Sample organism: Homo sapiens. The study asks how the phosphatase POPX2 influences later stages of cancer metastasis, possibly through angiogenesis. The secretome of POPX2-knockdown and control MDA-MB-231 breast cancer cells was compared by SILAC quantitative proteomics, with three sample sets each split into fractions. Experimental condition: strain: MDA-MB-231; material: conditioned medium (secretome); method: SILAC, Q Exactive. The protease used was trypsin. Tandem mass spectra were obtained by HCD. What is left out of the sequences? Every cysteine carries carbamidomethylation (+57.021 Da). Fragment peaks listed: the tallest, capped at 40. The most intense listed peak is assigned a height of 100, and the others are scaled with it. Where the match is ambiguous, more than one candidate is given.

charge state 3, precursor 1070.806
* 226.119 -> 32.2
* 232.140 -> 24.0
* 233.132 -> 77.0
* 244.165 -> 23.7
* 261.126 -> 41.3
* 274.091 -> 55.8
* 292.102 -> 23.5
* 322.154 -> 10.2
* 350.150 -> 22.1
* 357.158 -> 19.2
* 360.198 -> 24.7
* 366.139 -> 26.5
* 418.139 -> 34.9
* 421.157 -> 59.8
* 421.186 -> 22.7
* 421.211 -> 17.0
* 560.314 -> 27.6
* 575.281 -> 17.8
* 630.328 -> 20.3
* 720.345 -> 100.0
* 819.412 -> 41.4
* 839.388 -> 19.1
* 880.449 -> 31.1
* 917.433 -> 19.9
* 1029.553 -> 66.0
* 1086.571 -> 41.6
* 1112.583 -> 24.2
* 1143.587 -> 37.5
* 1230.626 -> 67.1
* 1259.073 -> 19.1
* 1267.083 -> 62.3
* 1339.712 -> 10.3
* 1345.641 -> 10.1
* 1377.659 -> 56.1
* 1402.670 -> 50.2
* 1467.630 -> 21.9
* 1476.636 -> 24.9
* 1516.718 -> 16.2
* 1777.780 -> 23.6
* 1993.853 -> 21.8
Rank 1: M(+15.99)LCAADPQWKTDSCQGDSGGPLVCSLQGR
Estimated probability: 99%
Modified residues: oxidation on M1
Formula: C130H208N40O47S4
Theoretical neutral mass: 3209.3998 Da
Bond coverage: 16 of 28
Source protein: Urokinase-type plasminogen activator (PLAU, P00749)
Observed mass: 3209.396 Da
Residues the ladder does not order: M1-L2, A4-D6, P7-K10, T11-D12, S13-Q15, P21-L22, S25-L26, G28-R29
Ion assignments: 226.119 = internal-PQ | 232.140 = y2 | 233.132 = a2 | 261.126 = b2 | 357.158 = b3-64 | 360.198 = y3 | 418.139 = internal-CAAD | 421.157 = b3 | 560.314 = y5 | 720.345 = y6 | 819.412 = y7 | 1029.553 = y9 | 1086.571 = y10 | 1143.587 = y11 | 1230.626 = y12 | 1267.083 = y23(2+) | 1345.641 = y13 | 1402.670 = y14 | 1777.780 = y17 | 1993.853 = y19